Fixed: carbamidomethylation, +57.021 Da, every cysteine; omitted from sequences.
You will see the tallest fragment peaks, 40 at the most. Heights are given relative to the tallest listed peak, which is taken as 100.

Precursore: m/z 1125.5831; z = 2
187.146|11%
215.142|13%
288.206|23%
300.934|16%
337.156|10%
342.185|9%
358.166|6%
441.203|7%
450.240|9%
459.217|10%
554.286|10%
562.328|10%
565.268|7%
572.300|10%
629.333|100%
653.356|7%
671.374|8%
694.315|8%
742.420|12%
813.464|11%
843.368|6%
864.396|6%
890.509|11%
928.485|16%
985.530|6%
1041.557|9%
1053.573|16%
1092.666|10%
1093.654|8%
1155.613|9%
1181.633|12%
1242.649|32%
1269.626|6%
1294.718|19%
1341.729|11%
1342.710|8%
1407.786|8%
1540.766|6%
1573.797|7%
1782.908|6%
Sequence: EGPALDEMILQYSQLSTNIK
Conf.: highly likely, 90%
Other contenders: nothing close
Calculated mass: 2249.1249 Da; Precursor error: +11.9 ppm; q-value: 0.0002; Protein: Cell division protein DivIB (divIB, A0AAW9KDE2)
Fragment assignments: y5 at 562.33, y8 at 890.51, y9 at 1053.57, y10 at 1181.63, y11 at 1294.72, y15 at 1782.91, b8 at 843.37, b4-H2O at 337.16, b5-H2O at 450.24, b6-H2O at 565.27, b7-H2O at 694.32, internal LDE at 358.17

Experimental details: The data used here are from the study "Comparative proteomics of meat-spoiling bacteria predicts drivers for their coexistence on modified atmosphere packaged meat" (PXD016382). Sample conditions: material: bacterial cells; medium: meat simulation medium; time: exponential growth phase. Protein digestion was performed with trypsin. Spectra were acquired by HCD fragmentation; the instrument was Q Exactive HF-X.